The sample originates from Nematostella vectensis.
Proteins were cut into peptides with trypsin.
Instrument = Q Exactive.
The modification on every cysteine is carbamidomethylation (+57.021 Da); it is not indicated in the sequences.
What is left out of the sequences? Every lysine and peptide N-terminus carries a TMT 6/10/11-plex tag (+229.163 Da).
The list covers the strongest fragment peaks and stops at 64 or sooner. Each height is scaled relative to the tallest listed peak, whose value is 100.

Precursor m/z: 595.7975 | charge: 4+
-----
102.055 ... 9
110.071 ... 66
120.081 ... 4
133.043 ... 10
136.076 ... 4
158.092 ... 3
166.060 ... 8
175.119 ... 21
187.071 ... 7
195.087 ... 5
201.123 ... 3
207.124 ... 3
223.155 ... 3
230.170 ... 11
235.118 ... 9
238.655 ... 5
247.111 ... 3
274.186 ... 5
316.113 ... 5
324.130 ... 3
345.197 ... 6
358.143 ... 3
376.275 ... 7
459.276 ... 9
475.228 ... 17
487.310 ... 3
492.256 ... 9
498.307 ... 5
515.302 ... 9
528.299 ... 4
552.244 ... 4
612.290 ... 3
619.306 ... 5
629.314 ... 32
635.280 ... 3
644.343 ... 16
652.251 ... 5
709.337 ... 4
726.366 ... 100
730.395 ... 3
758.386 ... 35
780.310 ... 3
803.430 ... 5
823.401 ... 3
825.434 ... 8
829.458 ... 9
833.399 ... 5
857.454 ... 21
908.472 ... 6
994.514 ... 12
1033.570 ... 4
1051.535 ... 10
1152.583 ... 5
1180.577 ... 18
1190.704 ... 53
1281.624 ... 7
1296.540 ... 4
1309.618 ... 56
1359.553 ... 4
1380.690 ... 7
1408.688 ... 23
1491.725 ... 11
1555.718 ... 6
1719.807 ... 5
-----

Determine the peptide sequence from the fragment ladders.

The precursor at m/z 595.7975 with charge 4+ has a neutral mass of 2379.161 Da.

We read the y series from the C-terminus, starting from water plus a proton (19.018):
y1 175.119: +156.101 = R
y2 274.186: +99.067 = V
y? 492.256: +218.070 = a gap that fits A + M(+15.99), or M + S (order open)
y? 629.314: +137.058 = H
y? 726.366: +97.052 = P
y? 825.434: +99.068 = V
What remains between the final y ion and the whole peptide (MH+)? 1554.73 = an unresolved gap

b ions in order from the N-terminus, measured from a proton (1.007):
b1 345.197: +344.190 = D with the terminal +229.16
b3 515.302: +170.105 = a gap that fits A + V, or G + L/I (order open)
b4 644.343: +129.041 = E
b5 758.386: +114.043 = N
b6 857.454: +99.068 = V
b7 994.514: +137.060 = H
b8 1051.535: +57.021 = G
b9 1180.577: +129.042 = E
b10 1309.618: +129.041 = E
b11 1408.688: +99.070 = V
b12 1555.718: +147.030 = M(+15.99)

From these steps alone: D{170.105}ENVHGEEVM(ox)VPH{218.070}VR.

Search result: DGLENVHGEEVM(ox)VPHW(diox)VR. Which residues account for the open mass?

170.105 = GL (calculated 170.106)
218.070 = W(diox) (calculated 218.069)
Calculated mass 2379.148 Da; observed 2379.161 Da.

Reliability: fairly high, 90%
Identified fragments:
102.06  Imm-E
110.07  Imm-H
158.09  y1-NH3
175.12  y1
187.07  int(GE)
195.09  int(HG)
207.12  int(PH-CO)
230.17  intact tag
235.12  int(PH)
247.11  int(VM(ox))
274.19  y2
316.11  int(GEE)
324.13  int(HGE)
345.20  b1
475.23  y3-NH3
487.31  a3
492.26  y3
515.30  b3
612.29  y4-NH3
629.31  y4
644.34  b4
709.34  y5-NH3
726.37  y5
730.40  a5
758.39  b5
825.43  y6
829.46  a6
857.45  b6
908.47  y7-CH4SO
994.51  b7
1051.54  b8
1152.58  a9
1180.58  b9
1281.62  a10
1309.62  b10
1380.69  a11
1408.69  b11
1491.73  b12-CH4SO
1555.72  b12